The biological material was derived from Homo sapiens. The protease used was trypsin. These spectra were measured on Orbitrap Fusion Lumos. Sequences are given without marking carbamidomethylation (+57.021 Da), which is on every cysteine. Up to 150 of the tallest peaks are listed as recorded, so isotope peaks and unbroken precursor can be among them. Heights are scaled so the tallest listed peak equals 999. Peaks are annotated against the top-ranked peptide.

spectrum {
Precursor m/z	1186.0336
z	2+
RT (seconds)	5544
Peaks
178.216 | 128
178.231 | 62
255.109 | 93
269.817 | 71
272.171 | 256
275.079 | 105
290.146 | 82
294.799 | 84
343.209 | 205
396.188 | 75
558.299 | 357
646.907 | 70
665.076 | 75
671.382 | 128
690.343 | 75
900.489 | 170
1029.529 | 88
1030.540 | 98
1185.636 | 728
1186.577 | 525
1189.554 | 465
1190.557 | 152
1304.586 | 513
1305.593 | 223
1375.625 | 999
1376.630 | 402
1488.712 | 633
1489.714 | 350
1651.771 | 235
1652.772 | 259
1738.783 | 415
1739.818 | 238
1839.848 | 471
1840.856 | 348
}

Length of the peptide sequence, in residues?
Length: 21 residues.

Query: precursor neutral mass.
Neutral mass: 2370.053 Da; formula: (m/z − 1.00728) × 2.

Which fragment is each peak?
272.17 is y2 | 343.21 is y3 | 558.30 is y5 | 671.38 is y6 | 900.49 is y8 | 1029.53 is y9 | 1189.55 is y10 | 1304.59 is y11 | 1375.63 is y12 | 1488.71 is y13 | 1651.77 is y14 | 1839.85 is y16 | 255.11 is b3-H2O | 275.08 is internal NC | 1030.54 is y9 M+1 | 1190.56 is y10 M+1 | 1305.59 is y11 M+1 | 1376.63 is y12 M+1 | 1489.71 is y13 M+1 | 1652.77 is y14 M+1 | 1840.86 is y16 M+1

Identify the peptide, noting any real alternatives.
GTNCVTSYLADCETQLSQAPR, 0.99